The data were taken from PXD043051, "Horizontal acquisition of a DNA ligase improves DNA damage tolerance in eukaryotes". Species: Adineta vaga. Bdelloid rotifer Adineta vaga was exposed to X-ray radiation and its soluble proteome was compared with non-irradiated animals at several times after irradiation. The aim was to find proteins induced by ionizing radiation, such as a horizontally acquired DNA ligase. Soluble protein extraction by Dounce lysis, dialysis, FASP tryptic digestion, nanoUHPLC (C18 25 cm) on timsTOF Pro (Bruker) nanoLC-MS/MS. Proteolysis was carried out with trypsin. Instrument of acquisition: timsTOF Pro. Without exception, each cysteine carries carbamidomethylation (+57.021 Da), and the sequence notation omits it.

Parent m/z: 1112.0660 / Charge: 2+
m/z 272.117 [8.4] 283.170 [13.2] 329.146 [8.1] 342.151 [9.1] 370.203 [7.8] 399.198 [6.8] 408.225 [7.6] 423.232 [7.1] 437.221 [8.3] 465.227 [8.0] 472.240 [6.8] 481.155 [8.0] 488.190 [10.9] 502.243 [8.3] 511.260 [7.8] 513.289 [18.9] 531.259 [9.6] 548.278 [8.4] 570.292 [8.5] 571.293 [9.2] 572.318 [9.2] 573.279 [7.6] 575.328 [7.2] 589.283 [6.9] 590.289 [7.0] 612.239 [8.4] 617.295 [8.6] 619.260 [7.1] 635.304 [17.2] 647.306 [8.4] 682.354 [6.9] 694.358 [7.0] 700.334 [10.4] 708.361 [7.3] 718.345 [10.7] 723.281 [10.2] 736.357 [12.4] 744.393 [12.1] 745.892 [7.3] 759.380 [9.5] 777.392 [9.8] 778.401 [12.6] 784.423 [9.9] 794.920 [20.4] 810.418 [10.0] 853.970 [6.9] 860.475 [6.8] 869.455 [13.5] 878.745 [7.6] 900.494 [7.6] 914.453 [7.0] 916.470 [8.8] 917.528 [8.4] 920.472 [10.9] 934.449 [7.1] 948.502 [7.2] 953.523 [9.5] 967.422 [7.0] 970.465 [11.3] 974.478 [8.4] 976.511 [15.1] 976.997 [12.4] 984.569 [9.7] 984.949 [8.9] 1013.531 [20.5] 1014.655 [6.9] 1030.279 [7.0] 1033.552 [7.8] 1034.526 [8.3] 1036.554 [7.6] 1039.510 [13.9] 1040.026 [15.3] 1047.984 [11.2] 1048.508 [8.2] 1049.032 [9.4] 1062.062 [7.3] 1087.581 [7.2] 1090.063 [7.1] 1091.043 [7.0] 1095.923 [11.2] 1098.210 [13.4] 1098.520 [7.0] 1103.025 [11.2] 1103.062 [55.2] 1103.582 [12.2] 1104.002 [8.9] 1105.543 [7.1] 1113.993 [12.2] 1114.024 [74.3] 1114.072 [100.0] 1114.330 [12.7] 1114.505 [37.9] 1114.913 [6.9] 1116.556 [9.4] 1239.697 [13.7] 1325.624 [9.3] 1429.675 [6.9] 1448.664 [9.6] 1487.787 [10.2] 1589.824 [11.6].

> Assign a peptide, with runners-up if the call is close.
GVDLSYTPYTIVHHQLDHK
Conf.: secure, 99%
Close rivals: nothing close

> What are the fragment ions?
y3 (399.198) | b5 (472.240) | b6-18 (617.295) | b6 (635.304) | a7 (708.361) | b7-18 (718.345) | b7 (736.357) | y12(2+) (744.393) | y6-18 (759.380) | y6 (777.392) | y13(2+) (794.920) | y7 (914.453) | b17(2+) (970.465) | y16(2+) (976.511) | y8 (1013.531) | precursor-18(2+) (1103.062) | y12 (1487.787)

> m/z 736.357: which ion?
Assignment for m/z 736.357: b7, i.e. the first 7 residues (GVDLSYT), charge 1+.